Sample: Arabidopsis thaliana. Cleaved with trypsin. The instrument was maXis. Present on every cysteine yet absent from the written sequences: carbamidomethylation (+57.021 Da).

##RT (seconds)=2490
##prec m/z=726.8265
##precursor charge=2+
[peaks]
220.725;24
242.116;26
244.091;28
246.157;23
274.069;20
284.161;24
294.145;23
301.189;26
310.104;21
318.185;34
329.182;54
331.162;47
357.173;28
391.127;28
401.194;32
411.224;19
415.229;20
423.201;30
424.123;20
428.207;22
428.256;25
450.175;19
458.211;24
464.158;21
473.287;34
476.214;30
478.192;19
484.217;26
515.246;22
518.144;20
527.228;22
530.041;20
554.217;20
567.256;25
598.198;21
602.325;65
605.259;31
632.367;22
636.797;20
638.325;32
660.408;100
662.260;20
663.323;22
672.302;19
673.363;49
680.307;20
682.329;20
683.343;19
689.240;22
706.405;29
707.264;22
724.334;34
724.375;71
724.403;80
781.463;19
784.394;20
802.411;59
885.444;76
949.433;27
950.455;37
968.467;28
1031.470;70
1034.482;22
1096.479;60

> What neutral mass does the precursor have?
It comes to 1451.638 Da, via (m/z − 1.00728) × 2.

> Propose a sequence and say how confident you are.
1. GDAIM[Oxidation]M[Oxidation]EAENLAR | secure, 99%

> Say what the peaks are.
246.157 [y2 +AR]; 473.287 [y4 +NL]; 602.325 [y5 +E]; 673.363 [y6 +A]; 802.411 [y7 +E]; 949.433 [y8 +M[Oxidation]]; 1096.479 [y9 +M[Oxidation]]; 244.091 [b3 +GDA]; 357.173 [b4 +I]; 784.394 [y7-H2O]; 885.444 [y8-CH4SO]; 329.182 [a4]

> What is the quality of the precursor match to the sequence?
Calculated m/z 726.8265 implies an error of 0.0 ppm.

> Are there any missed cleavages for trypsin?
No site was missed.

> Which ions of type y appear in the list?
y2, y4, y5, y6, y7, y8 and y9.

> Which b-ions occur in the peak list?
b3 and b4.